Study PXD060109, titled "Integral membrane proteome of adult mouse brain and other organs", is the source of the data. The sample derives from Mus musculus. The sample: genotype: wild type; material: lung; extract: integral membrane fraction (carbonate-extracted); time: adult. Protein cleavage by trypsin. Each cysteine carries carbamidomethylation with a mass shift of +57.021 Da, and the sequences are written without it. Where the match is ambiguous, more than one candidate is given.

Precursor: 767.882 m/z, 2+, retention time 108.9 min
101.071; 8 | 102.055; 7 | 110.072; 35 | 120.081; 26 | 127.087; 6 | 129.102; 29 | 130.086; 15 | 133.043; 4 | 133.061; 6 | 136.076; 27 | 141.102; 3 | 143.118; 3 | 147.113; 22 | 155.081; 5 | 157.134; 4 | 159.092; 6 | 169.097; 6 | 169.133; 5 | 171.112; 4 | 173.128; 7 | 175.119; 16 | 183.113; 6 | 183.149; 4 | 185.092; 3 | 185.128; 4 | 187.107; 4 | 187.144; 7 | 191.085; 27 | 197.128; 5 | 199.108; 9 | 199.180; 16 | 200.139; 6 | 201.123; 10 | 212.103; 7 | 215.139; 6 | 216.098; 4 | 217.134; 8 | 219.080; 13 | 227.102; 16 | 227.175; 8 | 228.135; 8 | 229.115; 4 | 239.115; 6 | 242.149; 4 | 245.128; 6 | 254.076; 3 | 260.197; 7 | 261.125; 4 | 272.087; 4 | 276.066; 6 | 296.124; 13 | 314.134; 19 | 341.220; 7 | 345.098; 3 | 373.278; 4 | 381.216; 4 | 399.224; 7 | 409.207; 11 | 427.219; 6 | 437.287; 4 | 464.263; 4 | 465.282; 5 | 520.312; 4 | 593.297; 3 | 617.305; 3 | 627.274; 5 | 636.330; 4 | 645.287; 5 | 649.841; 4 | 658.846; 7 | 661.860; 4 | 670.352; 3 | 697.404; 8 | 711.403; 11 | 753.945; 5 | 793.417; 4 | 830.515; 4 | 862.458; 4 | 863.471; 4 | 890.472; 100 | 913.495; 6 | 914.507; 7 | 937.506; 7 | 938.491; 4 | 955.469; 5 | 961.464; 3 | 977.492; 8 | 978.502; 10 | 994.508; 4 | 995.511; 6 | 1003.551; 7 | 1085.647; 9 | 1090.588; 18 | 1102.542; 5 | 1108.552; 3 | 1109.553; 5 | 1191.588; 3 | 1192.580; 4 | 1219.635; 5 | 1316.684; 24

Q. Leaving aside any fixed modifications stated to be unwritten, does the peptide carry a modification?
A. Yes; oxidation on M1.

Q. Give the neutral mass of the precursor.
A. Result 1533.749 Da; calc: (m/z − 1.00728) × 2.

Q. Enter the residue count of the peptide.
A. 14 residues long.

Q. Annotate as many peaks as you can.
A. 175.119 [y1], 464.263 [y4], 593.297 [y5], 793.417 [y7], 890.472 [y8], 1003.551 [y9], 1090.588 [y10], 1219.635 [y11], 1316.684 [y12], 658.846 [y12 2+], 219.080 [b2], 645.287 [b6], 649.841 [y12-H2O 2+], 155.081 [b2-CH4SO], 627.274 [b6-H2O], 191.085 [a2], 296.124 [int PES-H2O], 314.134 [int PES], 427.219 [int PESI], 102.055 [Imm-E], 120.081 [Imm-F]

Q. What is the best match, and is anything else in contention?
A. M(ox)APESIPSLEAFAR - 0.99
Likely co-fragmented peptide: IITHPNFNGNTLDNDIM(ox)LIK, charge 3, m/z 767.06; its peaks: 147.113 [y1], 227.175 [b2], 260.197 [y2], 373.278 [y3], 465.282 [b4], 977.492 [y8], 994.508 [b9], 1108.552 [b10]